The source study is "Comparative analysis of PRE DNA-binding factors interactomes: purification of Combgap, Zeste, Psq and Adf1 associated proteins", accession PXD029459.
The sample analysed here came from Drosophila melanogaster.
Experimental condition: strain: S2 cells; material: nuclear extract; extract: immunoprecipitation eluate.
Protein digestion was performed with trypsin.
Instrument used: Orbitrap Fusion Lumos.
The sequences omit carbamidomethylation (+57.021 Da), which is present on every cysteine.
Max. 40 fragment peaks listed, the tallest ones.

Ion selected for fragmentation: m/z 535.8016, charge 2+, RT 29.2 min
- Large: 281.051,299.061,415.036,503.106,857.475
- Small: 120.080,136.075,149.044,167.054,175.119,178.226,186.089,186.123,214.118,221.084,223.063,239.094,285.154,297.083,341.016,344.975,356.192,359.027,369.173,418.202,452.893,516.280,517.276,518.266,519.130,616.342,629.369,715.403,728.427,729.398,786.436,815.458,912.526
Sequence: NVAAVVVGADR (0.99)
PTMs: none
Chemical formula: C45H79N15O15
Calculated monoisotopic mass: 1069.5880 Da
Error: +0.6 ppm
Protein's organism: Drosophila melanogaster
Observed mass: 1069.589 Da
Order taken from the database: N1-V2, G8-D10
Fragment matches: 857.475: y9; 786.436: y8; 186.123: a2; 715.403: y7; 616.342: y6; 214.118: b2; 356.192: b4; 517.276: y5; 285.154: b3; 175.119: y1; 418.202: y4